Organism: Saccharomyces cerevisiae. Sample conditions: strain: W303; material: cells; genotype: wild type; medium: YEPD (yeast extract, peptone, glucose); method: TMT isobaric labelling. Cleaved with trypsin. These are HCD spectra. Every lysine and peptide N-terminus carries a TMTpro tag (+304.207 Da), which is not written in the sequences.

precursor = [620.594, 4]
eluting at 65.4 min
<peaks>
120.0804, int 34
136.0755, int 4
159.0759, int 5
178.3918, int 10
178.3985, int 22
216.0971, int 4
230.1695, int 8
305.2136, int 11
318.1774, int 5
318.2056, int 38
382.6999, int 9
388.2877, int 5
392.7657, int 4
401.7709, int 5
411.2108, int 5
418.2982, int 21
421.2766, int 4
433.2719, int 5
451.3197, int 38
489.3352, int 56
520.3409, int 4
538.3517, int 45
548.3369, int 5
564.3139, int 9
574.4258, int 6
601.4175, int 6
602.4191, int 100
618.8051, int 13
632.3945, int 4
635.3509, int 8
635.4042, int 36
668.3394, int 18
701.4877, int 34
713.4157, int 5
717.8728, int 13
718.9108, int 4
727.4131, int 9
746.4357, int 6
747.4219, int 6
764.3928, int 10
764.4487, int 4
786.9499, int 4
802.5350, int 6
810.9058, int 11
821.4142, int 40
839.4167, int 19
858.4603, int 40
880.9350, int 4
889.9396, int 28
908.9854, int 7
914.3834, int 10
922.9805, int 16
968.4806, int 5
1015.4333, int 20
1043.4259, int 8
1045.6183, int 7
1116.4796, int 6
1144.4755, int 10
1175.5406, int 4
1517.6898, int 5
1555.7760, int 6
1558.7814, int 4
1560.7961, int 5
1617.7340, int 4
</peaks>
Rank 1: LALVTGGEVVSTFDEPSK, carrying a sodium ion in place of a proton (+21.982 Da) at an undetermined site
Confidence: highly likely, 90%
Taxon: Saccharomyces cerevisiae
Measured neutral mass: 2478.347 Da
Annotation: immonium F = 120.0804 | internal TG = 159.0759 | internal TGG = 216.0971 | cleaved tag = 305.2136 | y3^2 = 318.2056 | b1 = 418.2982 | y1 = 451.3197 | b2 = 489.3352 | y2-18 = 520.3409 | y2 = 538.3517 | a3 = 574.4258 | b3 = 602.4191 | y8^2 = 618.8051 | y3 = 635.4042 | y9^2 = 668.3394 | b4 = 701.4877 | y10^2 = 717.8728 | y4-18 = 746.4357 | y4-17 = 747.4219 | y4 = 764.4487 | b5 = 802.5350 | y12^2 = 810.9058 | y13^2 = 839.4167 | y14-18^2 = 880.9350 | y14^2 = 889.9396 | b8 = 1045.6183